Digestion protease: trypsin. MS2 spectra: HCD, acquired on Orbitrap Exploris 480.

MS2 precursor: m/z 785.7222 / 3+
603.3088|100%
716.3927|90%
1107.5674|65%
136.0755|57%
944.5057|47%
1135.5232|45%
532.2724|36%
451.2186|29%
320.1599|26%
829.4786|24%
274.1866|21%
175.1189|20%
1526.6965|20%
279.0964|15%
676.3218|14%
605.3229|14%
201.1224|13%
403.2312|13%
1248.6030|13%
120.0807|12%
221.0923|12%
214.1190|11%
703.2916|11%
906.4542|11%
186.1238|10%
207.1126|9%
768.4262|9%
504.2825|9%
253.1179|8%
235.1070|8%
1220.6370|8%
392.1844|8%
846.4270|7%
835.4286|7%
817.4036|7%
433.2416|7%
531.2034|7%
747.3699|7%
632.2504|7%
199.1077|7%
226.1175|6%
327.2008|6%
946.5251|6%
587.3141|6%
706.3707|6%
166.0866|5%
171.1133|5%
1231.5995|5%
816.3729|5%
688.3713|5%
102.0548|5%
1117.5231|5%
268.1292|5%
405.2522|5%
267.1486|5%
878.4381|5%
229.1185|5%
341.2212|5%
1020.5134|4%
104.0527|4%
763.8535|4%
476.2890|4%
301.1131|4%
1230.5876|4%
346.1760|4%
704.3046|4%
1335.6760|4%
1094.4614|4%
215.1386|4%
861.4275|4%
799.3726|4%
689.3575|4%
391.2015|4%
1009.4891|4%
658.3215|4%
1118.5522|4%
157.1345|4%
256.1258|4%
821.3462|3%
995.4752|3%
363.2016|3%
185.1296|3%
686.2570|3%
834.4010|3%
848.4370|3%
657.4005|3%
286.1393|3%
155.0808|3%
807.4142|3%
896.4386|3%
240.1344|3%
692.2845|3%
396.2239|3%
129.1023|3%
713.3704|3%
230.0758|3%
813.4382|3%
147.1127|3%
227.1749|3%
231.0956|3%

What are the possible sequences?
YGVIATTEANDIYDILAEEVR
Estimated probability: 90%

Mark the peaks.
y5 at 603.31; y6 at 716.39; y9 at 1107.57; Imm-Y at 136.08; y8 at 944.51; b11 at 1135.52; y4 at 532.27; b3 at 320.16; y7 at 829.48; y2 at 274.19; y1 at 175.12; b14 at 1526.70; YD internal at 279.10; b6 at 605.32; DI-CO internal at 201.12; y3 at 403.23; b12 at 1248.60; b2 at 221.09; b9 at 906.45; b5 at 504.28; y10 at 1220.64; b8 at 835.43; b8-H2O at 817.40; b4 at 433.24; b6-H2O at 587.31; b7 at 706.37; b12-NH3 at 1231.60; b7-H2O at 688.37; Imm-E at 102.05; b11-H2O at 1117.52; a4 at 405.25; DI internal at 229.12; b10 at 1020.51; a5 at 476.29; AND internal at 301.11; b12-H2O at 1230.59; y11 at 1335.68; IA-CO internal at 157.13; IA internal at 185.13; ND internal at 230.08; IL internal at 227.17; TE internal at 231.10

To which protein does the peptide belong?
Deoxygenase (RL0802, Q7WYT3, Rhizobium johnstonii), residues 7 to 27; the same sequence is also encoded elsewhere (other genes: 1).

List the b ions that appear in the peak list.
b2, b3, b4, b5, b6, b7, b8, b9, b10, b11, b12 and b14.